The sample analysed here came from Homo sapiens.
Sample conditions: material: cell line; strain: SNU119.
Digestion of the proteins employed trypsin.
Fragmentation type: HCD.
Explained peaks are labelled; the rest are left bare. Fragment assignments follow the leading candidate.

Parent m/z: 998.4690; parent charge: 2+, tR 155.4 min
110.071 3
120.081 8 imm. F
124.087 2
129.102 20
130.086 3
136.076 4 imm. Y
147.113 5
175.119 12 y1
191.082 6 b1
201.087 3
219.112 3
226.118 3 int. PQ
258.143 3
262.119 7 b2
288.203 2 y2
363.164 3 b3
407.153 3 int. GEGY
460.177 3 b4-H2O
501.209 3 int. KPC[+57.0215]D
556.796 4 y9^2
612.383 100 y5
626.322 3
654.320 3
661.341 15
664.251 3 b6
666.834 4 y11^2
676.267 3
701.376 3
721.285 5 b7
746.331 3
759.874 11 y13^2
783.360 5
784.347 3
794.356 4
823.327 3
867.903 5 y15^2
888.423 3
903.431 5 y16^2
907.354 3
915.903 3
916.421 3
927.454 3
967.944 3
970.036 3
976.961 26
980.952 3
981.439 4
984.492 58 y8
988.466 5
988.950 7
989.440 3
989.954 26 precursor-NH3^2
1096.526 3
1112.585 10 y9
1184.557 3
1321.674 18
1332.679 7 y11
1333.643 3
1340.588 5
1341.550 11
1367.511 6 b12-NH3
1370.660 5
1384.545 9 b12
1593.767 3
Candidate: [+43.0058]-FATDGEGYKPC[+57.0215]DPQVIR [0.99]
Formula: C86H130N24O29S | Calculated monoisotopic mass: 1994.9156 Da | Precursor error: +3.9 ppm | Observed mass: 1994.923 Da | Order taken from the database: G5-E6, P10-D12, P13-V15